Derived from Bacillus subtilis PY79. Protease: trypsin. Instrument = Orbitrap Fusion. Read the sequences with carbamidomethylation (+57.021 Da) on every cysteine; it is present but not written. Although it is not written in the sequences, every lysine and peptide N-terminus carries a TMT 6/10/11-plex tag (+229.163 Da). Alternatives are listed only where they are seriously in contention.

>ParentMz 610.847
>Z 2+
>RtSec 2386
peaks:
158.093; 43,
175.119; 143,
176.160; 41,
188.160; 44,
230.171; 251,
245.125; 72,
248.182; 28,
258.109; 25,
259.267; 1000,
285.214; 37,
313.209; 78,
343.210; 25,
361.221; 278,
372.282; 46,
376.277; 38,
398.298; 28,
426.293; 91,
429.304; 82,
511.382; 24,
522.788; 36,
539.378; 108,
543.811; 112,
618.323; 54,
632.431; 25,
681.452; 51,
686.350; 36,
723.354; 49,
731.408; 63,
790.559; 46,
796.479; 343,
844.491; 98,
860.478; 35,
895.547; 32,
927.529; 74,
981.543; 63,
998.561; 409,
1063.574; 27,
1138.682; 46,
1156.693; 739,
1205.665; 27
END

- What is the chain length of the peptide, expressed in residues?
  Peptide length = 9 residues.

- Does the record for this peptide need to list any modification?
  Yes, it bears oxidation on M1.

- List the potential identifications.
  M[+15.9949]LIAADVSR (0.99)

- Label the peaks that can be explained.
  y1-NH3 at 158.093, y1 at 175.119, cleaved tag at 230.171, y2-NH3 at 245.125, y3-H2O at 343.210, y3 at 361.221, b2-CH4SO at 426.293, b3-CH4SO at 539.378, y6 at 618.323, b5-CH4SO at 681.452, y7 at 731.408, b6-CH4SO at 796.479, y8 at 844.491, b6 at 860.478, b7-CH4SO at 895.547